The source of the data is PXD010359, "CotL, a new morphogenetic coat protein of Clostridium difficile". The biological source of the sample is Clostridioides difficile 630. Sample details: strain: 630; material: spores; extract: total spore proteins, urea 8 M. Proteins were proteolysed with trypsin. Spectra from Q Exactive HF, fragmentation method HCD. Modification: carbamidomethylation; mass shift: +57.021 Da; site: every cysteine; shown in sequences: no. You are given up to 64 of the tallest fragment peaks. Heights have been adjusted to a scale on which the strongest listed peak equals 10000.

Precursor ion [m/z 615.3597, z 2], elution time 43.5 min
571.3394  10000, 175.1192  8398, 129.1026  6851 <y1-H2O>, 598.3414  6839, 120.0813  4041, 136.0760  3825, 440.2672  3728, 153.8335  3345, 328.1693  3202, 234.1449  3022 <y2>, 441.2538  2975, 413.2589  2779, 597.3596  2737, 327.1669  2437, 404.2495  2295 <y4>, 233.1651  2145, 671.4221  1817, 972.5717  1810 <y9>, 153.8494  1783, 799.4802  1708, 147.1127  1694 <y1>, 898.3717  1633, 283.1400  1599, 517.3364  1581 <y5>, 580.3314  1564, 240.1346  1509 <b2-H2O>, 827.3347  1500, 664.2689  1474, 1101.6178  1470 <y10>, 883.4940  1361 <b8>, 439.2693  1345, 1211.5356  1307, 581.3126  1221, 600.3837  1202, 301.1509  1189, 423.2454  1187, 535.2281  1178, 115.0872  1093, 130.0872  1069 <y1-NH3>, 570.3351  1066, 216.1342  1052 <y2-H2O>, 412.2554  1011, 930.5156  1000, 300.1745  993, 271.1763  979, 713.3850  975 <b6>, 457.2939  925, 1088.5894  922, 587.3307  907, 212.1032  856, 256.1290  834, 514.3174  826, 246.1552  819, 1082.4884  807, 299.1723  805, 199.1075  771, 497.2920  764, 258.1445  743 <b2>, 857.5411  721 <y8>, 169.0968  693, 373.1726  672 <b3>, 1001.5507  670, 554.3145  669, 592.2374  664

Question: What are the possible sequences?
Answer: KEDIQVIGISK
Probability correct: 0.99

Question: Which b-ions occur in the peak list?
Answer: b2, b3, b6 and b8.

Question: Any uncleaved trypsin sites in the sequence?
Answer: 1, located after K1.

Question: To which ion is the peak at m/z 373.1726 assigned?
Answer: It is b3 at m/z 373.1726: the first 3 residues (KED), charge 1+.